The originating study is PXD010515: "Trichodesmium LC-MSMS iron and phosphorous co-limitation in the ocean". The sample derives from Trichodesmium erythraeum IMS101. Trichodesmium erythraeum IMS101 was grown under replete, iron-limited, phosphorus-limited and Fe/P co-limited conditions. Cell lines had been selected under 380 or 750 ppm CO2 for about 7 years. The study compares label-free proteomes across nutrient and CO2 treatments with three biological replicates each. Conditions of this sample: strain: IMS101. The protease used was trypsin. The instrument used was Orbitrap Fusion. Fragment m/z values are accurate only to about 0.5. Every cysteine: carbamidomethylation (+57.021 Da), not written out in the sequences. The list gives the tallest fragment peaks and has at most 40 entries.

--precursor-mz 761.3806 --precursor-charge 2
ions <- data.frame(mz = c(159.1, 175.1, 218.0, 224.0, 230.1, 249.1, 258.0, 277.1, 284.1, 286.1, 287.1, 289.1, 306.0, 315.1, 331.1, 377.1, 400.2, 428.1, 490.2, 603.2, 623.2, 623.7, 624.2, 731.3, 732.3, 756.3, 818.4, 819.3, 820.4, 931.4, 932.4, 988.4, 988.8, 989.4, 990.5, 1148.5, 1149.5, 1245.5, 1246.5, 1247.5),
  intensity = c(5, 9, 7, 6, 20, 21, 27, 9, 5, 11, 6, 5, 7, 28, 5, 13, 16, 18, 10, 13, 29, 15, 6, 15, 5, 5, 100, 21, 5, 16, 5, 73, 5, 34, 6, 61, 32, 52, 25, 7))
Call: FEPCGISQLLAMR
Conf.: 0.99
Also possible: nothing close
Mods: only the fixed ones
Monoisotopic mass: 1520.7480 Da
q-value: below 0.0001
Species: Trichodesmium erythraeum
Observed mass: 1520.747 Da
Peak labels: y1 (175.1), y2 (306.0), y3 (377.1), y4 (490.2), y5 (603.2), y6 (731.3), y7 (818.4), y8 (931.4), y9 (988.4), y10 (1148.5), y11 (1245.5), y11^2 (623.2), b2 (277.1), y2-NH3 (289.1), a2 (249.1), y6 iso1 (732.3), y7 iso1 (819.3), y8 iso1 (932.4), y10 iso1 (1149.5), y11 iso1 (1246.5)